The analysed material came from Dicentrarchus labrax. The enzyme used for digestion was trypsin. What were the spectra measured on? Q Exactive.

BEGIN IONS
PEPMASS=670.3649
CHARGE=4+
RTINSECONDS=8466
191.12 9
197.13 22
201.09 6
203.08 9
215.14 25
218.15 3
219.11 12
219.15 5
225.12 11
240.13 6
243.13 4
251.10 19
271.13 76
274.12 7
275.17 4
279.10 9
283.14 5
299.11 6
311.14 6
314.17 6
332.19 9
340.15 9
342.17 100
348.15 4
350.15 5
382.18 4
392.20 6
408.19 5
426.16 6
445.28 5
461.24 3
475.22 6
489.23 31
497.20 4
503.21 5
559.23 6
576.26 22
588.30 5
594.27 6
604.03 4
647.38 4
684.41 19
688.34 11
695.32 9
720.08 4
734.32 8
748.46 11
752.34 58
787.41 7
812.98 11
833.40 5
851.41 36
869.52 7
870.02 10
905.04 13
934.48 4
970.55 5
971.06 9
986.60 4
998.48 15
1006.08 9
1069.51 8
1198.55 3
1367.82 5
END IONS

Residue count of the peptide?
Length: 24 residues.

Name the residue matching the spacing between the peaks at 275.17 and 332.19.
Observed difference: 57.02. Matching residue: glycine (G). Residue mass: 57.02.

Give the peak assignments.
| m/z | ion |
|---|---|
| 218.15 | y2 |
| 275.17 | y3 |
| 332.19 | y4 |
| 445.28 | y5 |
| 986.60 | y10 |
| 1367.82 | y13 |
| 684.41 | y13²⁺ |
| 748.46 | y14²⁺ |
| 812.98 | y15²⁺ |
| 869.52 | y16²⁺ |
| 905.04 | y17²⁺ |
| 970.55 | y18²⁺ |
| 647.38 | y18³⁺ |
| 1006.08 | y19²⁺ |
| 720.08 | y20³⁺ |
| 243.13 | b2 |
| 225.12 | b2-H2O |
| 340.15 | b3-H2O |
| 503.21 | b4-H2O |
| 215.14 | a2 |
| 274.12 | int AMA |
| 314.17 | int ALE |
| 350.15 | int FAM |
| 382.18 | int YFA |
| 426.16 | int DYF |
| 497.20 | int DYFA |
| 870.02 | y16²⁺ iso1 |
| 971.06 | y18²⁺ iso1 |

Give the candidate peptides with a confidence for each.
ELDYFAMALEKPQRPFLAILGGAK (99%)

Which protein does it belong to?
Phosphoglycerate kinase (pgk1, A0A8C4IFY6), residues 194 to 217.

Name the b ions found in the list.
b2.

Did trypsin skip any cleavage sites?
No site was missed.

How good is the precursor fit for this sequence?
m/z calculated: 670.3648. Resulting error: +0.1 ppm.